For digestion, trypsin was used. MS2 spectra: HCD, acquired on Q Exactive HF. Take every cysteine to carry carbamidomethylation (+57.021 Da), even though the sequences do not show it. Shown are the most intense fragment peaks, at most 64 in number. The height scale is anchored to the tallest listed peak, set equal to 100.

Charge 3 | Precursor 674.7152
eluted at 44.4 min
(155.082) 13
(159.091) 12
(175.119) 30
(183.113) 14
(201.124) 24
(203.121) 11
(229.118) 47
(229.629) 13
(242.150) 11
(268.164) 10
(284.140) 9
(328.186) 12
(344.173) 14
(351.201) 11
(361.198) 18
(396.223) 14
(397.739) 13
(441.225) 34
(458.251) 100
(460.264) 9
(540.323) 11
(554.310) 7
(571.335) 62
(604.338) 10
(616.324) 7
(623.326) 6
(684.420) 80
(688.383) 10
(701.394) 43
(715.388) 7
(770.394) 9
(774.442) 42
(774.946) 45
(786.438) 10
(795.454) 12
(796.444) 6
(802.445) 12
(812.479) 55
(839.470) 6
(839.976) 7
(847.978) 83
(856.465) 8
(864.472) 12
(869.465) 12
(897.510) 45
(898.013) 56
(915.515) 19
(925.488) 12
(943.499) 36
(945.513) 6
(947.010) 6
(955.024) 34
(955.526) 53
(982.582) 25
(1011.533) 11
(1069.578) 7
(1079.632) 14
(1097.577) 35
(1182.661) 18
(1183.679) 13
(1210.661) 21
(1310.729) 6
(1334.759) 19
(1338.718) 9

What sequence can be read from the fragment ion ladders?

The precursor ion at m/z 674.7152 carries charge 3+, so its neutral mass is 2021.124 Da.

Start at 19.018 (water plus a proton) and follow the y series from the C-terminus:
y1 175.119: +156.101 = R
y2 361.198: +186.079 = W
y3 458.251: +97.053 = P
y4 571.335: +113.084 = L/I
y5 684.420: +113.085 = L/I
y6 812.479: +128.059 = Q
y8 982.582: +170.103 = a gap, perhaps A + V, or G + L/I
y9 1079.632: +97.050 = P
y 1334.759: +255.127 = a stretch of undetermined residues
From: last y ion; to: whole peptide (MH+); difference: 687.37 = a stretch of undetermined residues

b series, N-terminal residue first, counted from a proton (1.007):
b2 229.118: +228.111 = a gap, perhaps D + L/I, or E + V, or M + P
b3 328.186: +99.068 = V
b 688.383: +360.197 = a stretch of undetermined residues
b 856.465: +168.082 = a gap, perhaps A + P
b 943.499: +87.034 = S
b 1097.577: +154.078 = a gap, perhaps G + P
b 1210.661: +113.084 = L/I
b 1338.718: +128.057 = Q

Across the two ladders, b 1097.577 to the complement of y 982.582: 57.02 = G

Putting the steps together: <gap 228.111>V<gap 360.197><gap 168.082>SPGLQLLPWR. This is not a full sequence. Read L as L or I.

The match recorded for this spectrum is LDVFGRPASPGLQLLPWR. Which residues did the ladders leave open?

The gap of 228.111 is LD, calculated 228.111.
The gap of 360.197 is FGR, calculated 360.191.
The gap of 168.082 is PA, calculated 168.090.
Whole peptide: calculated 2021.121 Da, measured 2021.124.

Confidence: 99%
Explained peaks:
155.082  int. PG
159.091  immonium W
175.119  y1
201.124  a2
229.118  b2
229.629  y3 2+
242.150  int. LQ
268.164  int. PGL
284.140  int. PW
328.186  b3
344.173  y2-NH3
361.198  y2
396.223  int. PGLQ
441.225  y3-NH3
458.251  y3
460.264  int. VFGR
540.323  y9 2+
554.310  y4-NH3
571.335  y4
684.420  y5
688.383  b6
774.442  y14 2+
774.946  y14 2+ isotope
795.454  y6-NH3
812.479  y6
839.470  y15-NH3 2+
839.976  y15-NH3 2+ isotope
847.978  y15 2+
856.465  b8
897.510  y16 2+
898.013  y16 2+ isotope
915.515  b17-H2O 2+
925.488  b9-H2O
943.499  b9
955.024  y17 2+
955.526  y17 2+ isotope
982.582  y8
1069.578  a11
1079.632  y9
1097.577  b11
1182.661  a12
1210.661  b12
1310.729  a13
1334.759  y12
1338.718  b13